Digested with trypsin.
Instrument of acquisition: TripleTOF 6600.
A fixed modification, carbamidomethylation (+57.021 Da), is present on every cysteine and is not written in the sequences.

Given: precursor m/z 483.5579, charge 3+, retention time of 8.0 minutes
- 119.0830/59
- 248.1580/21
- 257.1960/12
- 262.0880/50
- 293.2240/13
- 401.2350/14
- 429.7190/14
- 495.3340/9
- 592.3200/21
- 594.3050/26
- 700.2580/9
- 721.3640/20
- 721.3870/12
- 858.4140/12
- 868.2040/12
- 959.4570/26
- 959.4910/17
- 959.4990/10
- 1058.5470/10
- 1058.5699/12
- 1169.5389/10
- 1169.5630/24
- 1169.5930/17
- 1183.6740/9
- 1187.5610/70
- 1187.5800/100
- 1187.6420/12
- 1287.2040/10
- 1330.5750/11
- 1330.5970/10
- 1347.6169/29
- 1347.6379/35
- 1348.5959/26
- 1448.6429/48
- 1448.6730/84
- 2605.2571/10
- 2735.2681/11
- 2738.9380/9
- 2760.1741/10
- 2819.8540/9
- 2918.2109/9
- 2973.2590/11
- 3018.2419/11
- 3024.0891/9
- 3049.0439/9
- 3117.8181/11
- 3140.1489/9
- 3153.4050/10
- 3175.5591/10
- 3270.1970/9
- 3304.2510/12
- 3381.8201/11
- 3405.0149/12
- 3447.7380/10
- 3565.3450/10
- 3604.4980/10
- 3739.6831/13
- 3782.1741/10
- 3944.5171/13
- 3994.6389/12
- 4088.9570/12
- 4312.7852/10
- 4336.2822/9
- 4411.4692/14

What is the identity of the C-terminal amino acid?
Lysine, written K.

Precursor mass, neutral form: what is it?
1447.652 Da = 3 × (m/z − 1.00728).

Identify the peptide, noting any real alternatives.
- TCEVTHEGSTVTK, near certain

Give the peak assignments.
- y2+, 248.1580
- y6+, 592.3200
- y7+, 721.3640
- y8++, 429.7190
- y9+, 959.4910
- y10+, 1058.5470
- y11+, 1187.5800
- y11++, 594.3050
- y12+, 1347.6169
- b2+, 262.0880
- y11-H2O+, 1169.5930
- y12-NH3+, 1330.5970
- precursor+, 1448.6730